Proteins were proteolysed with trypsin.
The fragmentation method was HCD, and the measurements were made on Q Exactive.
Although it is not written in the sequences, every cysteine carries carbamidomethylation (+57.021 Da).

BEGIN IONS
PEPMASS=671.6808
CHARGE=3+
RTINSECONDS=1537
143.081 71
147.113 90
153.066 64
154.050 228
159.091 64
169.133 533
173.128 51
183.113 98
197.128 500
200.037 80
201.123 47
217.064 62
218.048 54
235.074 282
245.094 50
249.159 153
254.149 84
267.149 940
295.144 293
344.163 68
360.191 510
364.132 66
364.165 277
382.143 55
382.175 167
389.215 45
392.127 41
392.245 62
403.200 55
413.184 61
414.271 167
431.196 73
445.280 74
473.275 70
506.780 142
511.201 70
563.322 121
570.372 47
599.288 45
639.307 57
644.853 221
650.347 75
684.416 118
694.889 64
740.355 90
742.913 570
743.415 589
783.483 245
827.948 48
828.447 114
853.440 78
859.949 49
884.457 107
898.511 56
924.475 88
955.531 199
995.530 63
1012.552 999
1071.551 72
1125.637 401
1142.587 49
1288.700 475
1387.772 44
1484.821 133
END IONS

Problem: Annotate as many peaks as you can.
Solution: 147.113 (y_1 +K); 414.271 (y_4 +PGI); 570.372 (y_5 +R); 684.416 (y_6 +N); 783.483 (y_7 +V); 392.245 (y_7++); 898.511 (y_8 +D); 955.531 (y_9 +G); 1012.552 (y_10 +G); 506.780 (y_10++); 1125.637 (y_11 +I); 563.322 (y_11++); 1288.700 (y_12 +Y); 644.853 (y_12++); 1387.772 (y_13 +V); 1484.821 (y_14 +P); 742.913 (y_14++); 859.949 (y_16++ +SM(+15.99)); 295.144 (b_2 +FF); 382.175 (b_3 +S); 995.530 (y_10-NH3); 827.948 (y_16-CH4SO++); 924.475 (y_17-H2O++); 364.165 (b_3-H2O); 511.201 (b_4-H2O); 267.149 (a_2); 650.347 (parent-CH4SO+++); 169.133 (int(PV-CO)); 197.128 (int(PV)); 217.064 (int(SM(+15.99)-H2O)); 235.074 (int(SM(+15.99))); 245.094 (int(M(+15.99)P)); 344.163 (int(M(+15.99)PV)); 360.191 (int(PVY)); 364.132 (int(FSM(+15.99)-H2O)); 382.143 (int(FSM(+15.99))); 431.196 (int(SM(+15.99)PV)); 473.275 (int(PVYI)); 743.415 (y_14++ M+1)

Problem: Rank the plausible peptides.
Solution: FFSM(+15.99)PVYIGGDVNRPGIK (99%)